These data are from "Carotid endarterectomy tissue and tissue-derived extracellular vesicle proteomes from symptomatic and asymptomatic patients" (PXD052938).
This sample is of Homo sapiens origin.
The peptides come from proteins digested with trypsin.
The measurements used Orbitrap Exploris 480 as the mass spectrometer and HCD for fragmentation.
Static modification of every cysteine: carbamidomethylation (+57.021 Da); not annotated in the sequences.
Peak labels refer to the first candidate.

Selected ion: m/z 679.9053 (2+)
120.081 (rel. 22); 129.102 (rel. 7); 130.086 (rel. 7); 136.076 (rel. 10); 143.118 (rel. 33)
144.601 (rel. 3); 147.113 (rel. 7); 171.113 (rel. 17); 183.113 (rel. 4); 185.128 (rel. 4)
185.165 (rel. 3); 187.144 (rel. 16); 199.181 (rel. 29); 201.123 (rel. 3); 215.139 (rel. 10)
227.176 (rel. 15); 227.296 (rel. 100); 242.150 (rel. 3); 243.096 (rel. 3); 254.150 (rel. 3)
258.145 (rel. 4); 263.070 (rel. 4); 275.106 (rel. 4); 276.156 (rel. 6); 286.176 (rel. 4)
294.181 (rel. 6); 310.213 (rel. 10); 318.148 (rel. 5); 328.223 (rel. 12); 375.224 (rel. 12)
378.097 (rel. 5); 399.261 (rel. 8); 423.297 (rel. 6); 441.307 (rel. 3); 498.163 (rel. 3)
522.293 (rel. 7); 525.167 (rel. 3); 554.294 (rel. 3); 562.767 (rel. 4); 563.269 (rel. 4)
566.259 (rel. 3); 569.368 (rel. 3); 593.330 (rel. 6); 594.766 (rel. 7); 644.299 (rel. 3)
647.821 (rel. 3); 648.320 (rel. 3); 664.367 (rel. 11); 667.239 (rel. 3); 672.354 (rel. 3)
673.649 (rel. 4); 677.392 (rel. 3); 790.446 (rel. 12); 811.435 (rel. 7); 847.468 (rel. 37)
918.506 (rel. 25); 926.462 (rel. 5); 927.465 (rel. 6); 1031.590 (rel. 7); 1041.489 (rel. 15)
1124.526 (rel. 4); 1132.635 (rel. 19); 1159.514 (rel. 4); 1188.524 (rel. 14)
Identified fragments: imm. F (120.081) | y1-18 (129.102) | y1-17 (130.086) | y1 (147.113) | a2 (199.181) | b2 (227.176) | int LAG (242.150) | int TLA (286.176) | y2 (294.181) | b3-18 (310.213) | b3 (328.223) | int ITLA (399.261) | b4-18 (423.297) | b4 (441.307) | b6 (569.368) | y7 (790.446) | y8 (847.468) | y9 (918.506) | y10 (1031.590) | y11 (1132.635)
Candidate: IITLAGPTNAIFK - 99%
PTMs: none; Elemental formula: C64H107N15O17; Species: Homo sapiens; Stretches of unproven order: P7-I11
Apparently also in the isolation window: AVM[+15.9949]DDFAAFVEK/2 at m/z 679.82, with b2 (171.113) | y2 (276.156) | b3 (318.148) | y3 (375.224) | y4 (522.293) | y5 (593.330) | y6 (664.367) | y7 (811.435) | y8 (926.462) | y9 (1041.489) | y10 (1188.524)